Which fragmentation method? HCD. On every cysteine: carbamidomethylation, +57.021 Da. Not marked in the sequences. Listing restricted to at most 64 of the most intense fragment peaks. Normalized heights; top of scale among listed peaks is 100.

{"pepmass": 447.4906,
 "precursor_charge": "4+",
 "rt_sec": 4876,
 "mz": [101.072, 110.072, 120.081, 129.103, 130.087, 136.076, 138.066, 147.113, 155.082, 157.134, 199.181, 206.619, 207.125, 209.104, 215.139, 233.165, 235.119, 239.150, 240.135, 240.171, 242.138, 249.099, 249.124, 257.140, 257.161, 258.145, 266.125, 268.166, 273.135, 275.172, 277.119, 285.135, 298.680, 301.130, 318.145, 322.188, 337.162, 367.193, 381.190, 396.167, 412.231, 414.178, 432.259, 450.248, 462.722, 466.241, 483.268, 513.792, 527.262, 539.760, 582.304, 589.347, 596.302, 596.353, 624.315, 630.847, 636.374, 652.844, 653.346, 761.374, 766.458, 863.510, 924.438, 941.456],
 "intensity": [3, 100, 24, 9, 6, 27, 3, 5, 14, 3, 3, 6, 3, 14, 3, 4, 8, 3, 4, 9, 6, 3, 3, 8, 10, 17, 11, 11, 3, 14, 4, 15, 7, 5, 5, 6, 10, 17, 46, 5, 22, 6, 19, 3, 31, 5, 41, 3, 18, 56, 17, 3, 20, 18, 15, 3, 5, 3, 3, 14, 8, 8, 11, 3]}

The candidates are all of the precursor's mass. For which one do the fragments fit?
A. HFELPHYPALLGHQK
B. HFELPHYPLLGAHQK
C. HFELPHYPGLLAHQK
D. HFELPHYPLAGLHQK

Answer: C (HFELPHYPGLLAHQK).

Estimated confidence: confident, 99%
Annotated peaks: 110.072: imm H | 539.760: b9^2+ | 381.190: b6^2+ | 483.268: y4 | 462.722: b7^2+ | 136.076: imm Y | 120.081: imm F | 412.231: y3 | 596.302: b10^2+ | 432.259: y8^2+ | 596.353: y5 | 527.262: b4 | 258.145: y2-NH3 | 285.135: b2 | 624.315: b5 | 155.082: int(PG) | 761.374: b6 | 209.104: int(AH) | 275.172: y2 | 266.125: int(HQ) | 924.438: b7 | 268.166: int(PGL) | 257.161: y2-H2O | 337.162: int(AHQ) | 129.103: y1-H2O | 257.140: a2 | 235.119: int(PH) | 766.458: y7 | 863.510: y8 | 298.680: y5^2+ | 130.087: y1-NH3 | 206.619: y3^2+ | 414.178: b3 | 242.138: y4^2+ | 322.188: int(LAH) | 147.113: y1 | 318.145: int(YPG) | 301.130: int(HY) | 466.241: y4-NH3 | 396.167: b3-H2O | 277.119: int(FE) | 273.135: int(HY-CO) | 207.125: int(PH-CO) | 653.346: b11^2+ iso1 | 513.792: y9^2+ | 249.124: int(FE-CO) | 652.844: b11^2+ | 589.347: int(PGLLAH) | 101.072: imm Q | 450.248: int(LAHQ) | 630.847: y11^2+